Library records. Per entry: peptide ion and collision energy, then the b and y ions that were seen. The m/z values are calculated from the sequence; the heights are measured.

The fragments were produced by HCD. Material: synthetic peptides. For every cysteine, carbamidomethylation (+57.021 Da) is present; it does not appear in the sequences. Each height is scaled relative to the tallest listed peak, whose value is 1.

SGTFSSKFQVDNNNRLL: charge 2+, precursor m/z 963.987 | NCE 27
1232.638=1.000 <y10>;
1085.570=0.600 <y9>;
743.416=0.551 <y6>;
858.443=0.519 <y7>;
842.404=0.454 <b8>;
957.511=0.432 <y8>;
898.440=0.330 <b16²⁺>;
841.898=0.302 <b15²⁺>;
841.436=0.270 <y14²⁺>;
1184.558=0.266 <b11>;
767.902=0.258 <y13²⁺>;
970.463=0.208 <b9>;
1447.765=0.200 <y12>;
246.108=0.193 <b3>;
1534.797=0.185 <y13>;
1069.531=0.184 <b10>;
1360.733=0.173 <y11>;
695.336=0.138 <b7>;
891.960=0.131 <y15²⁺>;
724.386=0.129 <y12²⁺>;
680.870=0.125 <y11²⁺>;
629.373=0.101 <y5>;
567.241=0.090 <b6>;
480.209=0.087 <b5>;
515.330=0.081 <y4>;
401.287=0.069 <y3>;
393.177=0.064 <b4>;
920.471=0.055 <y16²⁺>

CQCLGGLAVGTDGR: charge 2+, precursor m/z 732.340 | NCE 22
902.469=1.000 <y10>;
505.237=0.896 <y5>;
675.342=0.588 <y7>;
1175.584=0.553 <y12>;
289.096=0.503 <b2>;
604.305=0.431 <y6>;
449.127=0.418 <b3>;
562.211=0.369 <b4>;
959.444=0.350 <b9>;
1015.553=0.338 <y11>;
845.448=0.294 <y9>;
860.375=0.228 <b8>;
789.338=0.203 <b7>;
619.233=0.160 <b5>;
232.140=0.140 <y2>;
788.426=0.130 <y8>;
347.167=0.092 <y3>;
588.296=0.088 <y12²⁺>;
448.215=0.072 <y4>;
676.254=0.041 <b6>;
1232.540=0.041 <b12>;
652.325=0.041 <y13²⁺>;
508.280=0.037 <y11²⁺>;
1117.513=0.029 <b11>;
175.119=0.027 <y1>

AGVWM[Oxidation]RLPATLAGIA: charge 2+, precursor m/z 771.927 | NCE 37
830.434=1.000 <b7>;
550.289=0.873 <b10²⁺>;
1340.714=0.823 <b13>;
1099.572=0.807 <b10>;
203.139=0.546 <y2>;
499.766=0.487 <b9²⁺>;
464.247=0.390 <b8²⁺>;
606.832=0.333 <b11²⁺>;
717.350=0.323 <b6>;
998.524=0.301 <b9>;
415.721=0.219 <b7²⁺>;
414.214=0.190 <b4>;
228.134=0.151 <b3>

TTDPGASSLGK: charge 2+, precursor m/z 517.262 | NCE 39
716.394=1.000 <y8>;
358.701=0.637 <y8²⁺>;
619.341=0.569 <y7>;
204.134=0.417 <y2>;
491.282=0.337 <y5>;
203.103=0.334 <b2>;
404.250=0.307 <y4>;
317.218=0.225 <y3>;
562.320=0.175 <y6>;
831.421=0.118 <y9>;
147.113=0.103 <y1>;
318.130=0.087 <b3>;
416.214=0.045 <y9²⁺>;
932.468=0.011 <y10>;
246.145=0.004 <y5²⁺>

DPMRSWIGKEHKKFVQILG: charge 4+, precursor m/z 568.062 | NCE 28
694.375=1.000 <b17³⁺>;
656.681=0.456 <b16³⁺>;
189.123=0.190 <y2>;
732.070=0.042 <b18³⁺>;
387.174=0.026 <b6²⁺>;
613.994=0.020 <b15³⁺>;
692.409=0.020 <y12²⁺>;
984.517=0.019 <b16²⁺>;
489.250=0.017 <b12³⁺>;
443.716=0.017 <b7²⁺>

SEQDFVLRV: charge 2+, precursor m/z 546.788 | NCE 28
876.494=1.000 <y7>;
748.435=0.980 <y6>;
217.082=0.747 <b2>;
633.408=0.634 <y5>;
387.271=0.625 <y3>;
486.340=0.573 <y4>;
274.187=0.361 <y2>;
438.751=0.274 <y7²⁺>;
460.167=0.154 <b4>;
345.140=0.147 <b3>;
607.236=0.062 <b5>;
488.248=0.055 <b8²⁺>;
706.304=0.034 <b6>;
317.208=0.032 <y5²⁺>;
503.272=0.017 <y8²⁺>;
118.086=0.017 <y1>;
975.489=0.012 <b8>;
1005.536=0.010 <y8>;
819.388=0.010 <b7>;
243.674=0.006 <y4²⁺>

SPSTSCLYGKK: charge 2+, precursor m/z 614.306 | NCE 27
570.790=1.000 <y10²⁺>;
1043.519=0.604 <y9>;
522.263=0.501 <y9²⁺>;
855.439=0.372 <y7>;
185.092=0.364 <b2>;
956.487=0.322 <y8>;
332.229=0.169 <y3>;
147.113=0.168 <y1>;
768.407=0.141 <y6>;
272.124=0.126 <b3>;
495.293=0.118 <y4>;
1081.498=0.081 <b10>;
373.172=0.059 <b4>;
608.377=0.055 <y5>;
733.319=0.054 <b7>;
896.382=0.049 <b8>;
478.747=0.041 <y8²⁺>;
275.208=0.039 <y2>;
953.403=0.025 <b9>;
1140.572=0.024 <y10>;
460.204=0.020 <b5>;
428.223=0.019 <y7²⁺>;
620.234=0.017 <b6>

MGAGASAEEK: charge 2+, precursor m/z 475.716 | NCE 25
819.384=1.000 <y9>;
691.326=0.416 <y7>;
762.363=0.345 <y8>;
189.069=0.337 <b2>;
260.106=0.180 <b3>;
634.304=0.118 <y6>;
563.267=0.102 <y5>;
276.155=0.073 <y2>;
381.685=0.066 <y8²⁺>

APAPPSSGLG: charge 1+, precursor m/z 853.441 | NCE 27
614.314=1.000 <y7>;
685.352=0.084 <y8>;
778.409=0.080 <b9>;
608.304=0.059 <b7>;
337.187=0.045 <b4>;
517.262=0.040 <y6>;
782.404=0.035 <y9>;
521.272=0.027 <b6>;
665.325=0.024 <b8>;
169.097=0.024 <b2>;
240.134=0.010 <b3>;
434.240=0.008 <b5>;
420.209=0.002 <y5>;
246.145=0.001 <y3>

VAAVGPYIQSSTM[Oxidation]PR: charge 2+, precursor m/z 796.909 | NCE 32
242.150=1.000 <b3>;
822.377=0.503 <y7>;
171.113=0.486 <b2>;
1252.599=0.474 <y11>;
694.319=0.320 <y6>;
1195.578=0.305 <y10>;
598.292=0.279 <y10²⁺>;
935.461=0.211 <y8>;
626.803=0.147 <y11²⁺>;
272.172=0.146 <y2>;
607.287=0.107 <y5>;
341.218=0.075 <b4>;
1098.525=0.068 <y9>;
676.337=0.054 <y12²⁺>;
398.240=0.048 <b5>;
1351.667=0.045 <y12>;
520.255=0.041 <y4>;
419.207=0.037 <y3>;
658.356=0.032 <b7>;
1422.705=0.018 <y13>;
175.119=0.014 <y1>;
468.234=0.013 <y8²⁺>;
771.440=0.012 <b8>;
711.856=0.012 <y13²⁺>;
411.692=0.010 <y7²⁺>;
899.499=0.005 <b9>;
549.766=0.005 <y9²⁺>;
495.293=0.004 <b6>;
1493.742=0.003 <y14>